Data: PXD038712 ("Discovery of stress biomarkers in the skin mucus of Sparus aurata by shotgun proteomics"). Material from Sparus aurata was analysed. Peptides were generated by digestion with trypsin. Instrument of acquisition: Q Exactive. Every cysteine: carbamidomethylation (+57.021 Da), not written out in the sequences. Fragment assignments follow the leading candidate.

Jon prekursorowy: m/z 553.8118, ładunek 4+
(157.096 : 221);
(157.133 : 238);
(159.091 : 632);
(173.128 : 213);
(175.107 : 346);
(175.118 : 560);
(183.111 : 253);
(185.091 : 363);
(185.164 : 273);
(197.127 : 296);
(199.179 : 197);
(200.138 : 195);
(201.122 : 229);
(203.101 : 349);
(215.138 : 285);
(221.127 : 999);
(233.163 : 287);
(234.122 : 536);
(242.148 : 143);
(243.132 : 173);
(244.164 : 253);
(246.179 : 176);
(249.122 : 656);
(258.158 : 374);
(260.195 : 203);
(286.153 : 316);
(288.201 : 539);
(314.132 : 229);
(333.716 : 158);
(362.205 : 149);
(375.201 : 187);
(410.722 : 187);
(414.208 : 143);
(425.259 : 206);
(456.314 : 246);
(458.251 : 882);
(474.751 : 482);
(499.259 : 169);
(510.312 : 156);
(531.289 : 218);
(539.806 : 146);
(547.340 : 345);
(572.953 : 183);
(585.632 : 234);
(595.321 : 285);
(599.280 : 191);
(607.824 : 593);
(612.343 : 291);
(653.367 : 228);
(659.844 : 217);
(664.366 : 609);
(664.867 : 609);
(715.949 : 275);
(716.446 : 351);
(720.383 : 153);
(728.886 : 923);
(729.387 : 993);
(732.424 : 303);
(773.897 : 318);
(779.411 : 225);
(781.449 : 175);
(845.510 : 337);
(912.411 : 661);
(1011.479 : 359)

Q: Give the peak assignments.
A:
173.128: y3^2
246.179: y2
333.716: y6^2
375.201: b6^2
410.722: b7^2
474.751: b8^2
499.259: b4
531.289: b9^2
585.632: b15^3
595.321: b10^2
612.343: b5
659.844: b11^2
773.897: b13^2
781.449: y7

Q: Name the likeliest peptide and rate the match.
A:
1) RLDNLHAQLQELDAHIVVK (prob. 99%)
Another precursor seems to contribute: TFLVWVNEEDHLR/3 at m/z 553.28, with y1 175.118, b2 249.122, y2 288.201, b3 362.205, y3 425.259, y7 912.411, y8 1011.479